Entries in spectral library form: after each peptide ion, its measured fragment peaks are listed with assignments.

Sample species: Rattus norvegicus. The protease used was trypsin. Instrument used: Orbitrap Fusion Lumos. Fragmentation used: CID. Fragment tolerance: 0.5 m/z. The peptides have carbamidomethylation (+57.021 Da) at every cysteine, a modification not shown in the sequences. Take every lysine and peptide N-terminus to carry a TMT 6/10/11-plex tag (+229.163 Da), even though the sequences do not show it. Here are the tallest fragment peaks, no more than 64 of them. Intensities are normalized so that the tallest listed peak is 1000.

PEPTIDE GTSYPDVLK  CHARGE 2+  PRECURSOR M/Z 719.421
* 230.14 | 176
* 376.24 | 366 y1
* 475.22 | 133 b3
* 489.27 | 149 y2
* 559.47 | 173
* 588.39 | 817 y3
* 596.42 | 324
* 598.10 | 158
* 602.99 | 124
* 610.29 | 264 a4
* 620.35 | 181 b4-H2O
* 634.34 | 153
* 638.20 | 432 b4
* 639.39 | 146 b4 isotope
* 641.63 | 161
* 644.38 | 132
* 645.32 | 126
* 653.02 | 127
* 657.88 | 160
* 658.54 | 220
* 662.53 | 133
* 674.93 | 209
* 679.12 | 151
* 683.28 | 337
* 686.52 | 162
* 687.43 | 672
* 691.66 | 173
* 692.68 | 227
* 697.35 | 236
* 698.00 | 341
* 698.71 | 206
* 699.75 | 144
* 701.27 | 706
* 702.06 | 163
* 703.27 | 244
* 704.73 | 132
* 705.51 | 128
* 706.99 | 212
* 708.39 | 289
* 710.45 | 1000 precursor-H2O++
* 711.88 | 126
* 762.77 | 221
* 779.63 | 127
* 780.49 | 137
* 789.20 | 162
* 796.89 | 153
* 800.48 | 732 y5
* 813.75 | 166
* 825.62 | 192
* 842.61 | 124
* 850.37 | 987 b6
* 851.48 | 135 b6 isotope
* 859.51 | 162
* 860.85 | 313
* 894.23 | 177
* 925.44 | 157
* 949.53 | 167 b7
* 963.54 | 124 y6
* 999.90 | 129
* 1062.61 | 192 b8
* 1279.74 | 218
* 1280.72 | 306
* 1281.79 | 181
* 1283.65 | 146
Estimated probability: 99%

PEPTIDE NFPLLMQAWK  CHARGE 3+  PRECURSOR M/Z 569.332
* 260.08 | 65
* 372.20 | 29
* 373.12 | 33
* 376.18 | 350 y1
* 377.18 | 34 y1 isotope
* 381.17 | 40 y4++
* 407.78 | 153 b5++
* 438.25 | 24
* 446.89 | 63 y5++
* 456.19 | 81
* 473.35 | 428 b6++
* 481.77 | 48
* 491.24 | 35 b2
* 492.81 | 25
* 503.47 | 34 y6++
* 512.91 | 29
* 516.00 | 41
* 521.05 | 30
* 523.18 | 133
* 524.34 | 42
* 525.39 | 35
* 531.43 | 31
* 532.98 | 27
* 534.09 | 30
* 537.39 | 132 b7++
* 540.61 | 30
* 541.29 | 128
* 544.28 | 36 y2-H2O
* 547.91 | 1000
* 548.98 | 25
* 551.24 | 105 y7-NH3++ or y7-H2O++
* 552.25 | 33
* 553.45 | 33
* 555.45 | 55
* 558.42 | 33
* 559.40 | 24
* 560.33 | 100 a3
* 561.28 | 26
* 562.29 | 656 y2
* 563.28 | 159 y2 isotope
* 573.01 | 34
* 614.34 | 25
* 615.64 | 36
* 625.53 | 24
* 629.89 | 27
* 633.39 | 243 y3
* 634.46 | 65 y3 isotope
* 643.79 | 30
* 644.67 | 26
* 651.75 | 36
* 657.47 | 26
* 666.03 | 292 b9++
* 669.70 | 23
* 701.34 | 134 b4
* 702.22 | 29 b4 isotope
* 729.98 | 30
* 744.13 | 25
* 761.34 | 38 y4
* 762.53 | 22 y4 isotope
* 814.48 | 375 b5
* 815.48 | 83 b5 isotope
* 945.46 | 103 b6
* 946.48 | 35 b6 isotope
* 1144.59 | 62 b8
Estimated probability: 99%